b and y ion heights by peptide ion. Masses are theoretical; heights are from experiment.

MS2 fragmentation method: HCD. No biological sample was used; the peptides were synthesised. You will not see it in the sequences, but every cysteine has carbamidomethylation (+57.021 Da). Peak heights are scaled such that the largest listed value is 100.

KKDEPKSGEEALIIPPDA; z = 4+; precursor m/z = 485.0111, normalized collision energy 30
(129.102,42)[b2^2]  (205.082,7)[y2]  (257.197,2)[b2]
(302.135,15)[y3]  (372.224,4)[b3]  (399.187,84)[y4]
(500.259,8)[b9^2]  (501.267,13)[b4]  (512.271,7)[y5]
(564.780,25)[b10^2]  (600.299,73)[b11^2]  (656.841,100)[b12^2]
(713.383,79)[b13^2]  (726.414,4)[b6]  (769.925,18)[b14^2]
(783.406,8)[y15^2]  (1425.758,2)[b13]

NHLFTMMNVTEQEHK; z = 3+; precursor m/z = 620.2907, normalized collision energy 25
(147.113,10)[y1]  (252.109,45)[b2]  (284.172,9)[y2]
(365.193,18)[b3]  (386.185,24)[y6^2]  (435.719,12)[y7^2]
(438.199,5)[b7^2]  (492.741,11)[y8^2]  (495.220,14)[b8^2]
(512.262,6)[b4]  (541.273,4)[y4]  (544.754,10)[b9^2]
(558.261,11)[y9^2]  (595.278,15)[b10^2]  (613.309,15)[b5]
(670.315,25)[y5]  (674.305,12)[y11^2]  (744.350,43)[b6]
(747.839,26)[y12^2]  (771.363,100)[y6]  (804.381,40)[y13^2]
(856.880,4)[b14^2]  (870.432,20)[y7]  (875.390,25)[b7]
(984.474,31)[y8]  (989.433,43)[b8]  (1088.502,5)[b9]
(1115.515,4)[y9]

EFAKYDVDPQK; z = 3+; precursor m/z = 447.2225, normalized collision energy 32
(147.113,16)[y1]  (186.616,10)[y3^2]  (244.129,5)[y4^2]
(275.171,9)[y2]  (277.118,1)[b2]  (293.663,1)[y5^2]
(320.160,1)[b5^2]  (372.224,100)[y3]  (427.208,3)[b7^2]
(476.250,1)[b4]  (487.251,19)[y4]  (496.756,3)[y8^2]
(532.275,3)[y9^2]  (586.320,7)[y5]  (639.314,1)[b5]
(701.346,6)[y6]  (853.409,2)[b7]  (864.410,11)[y7]
(992.505,1)[y8]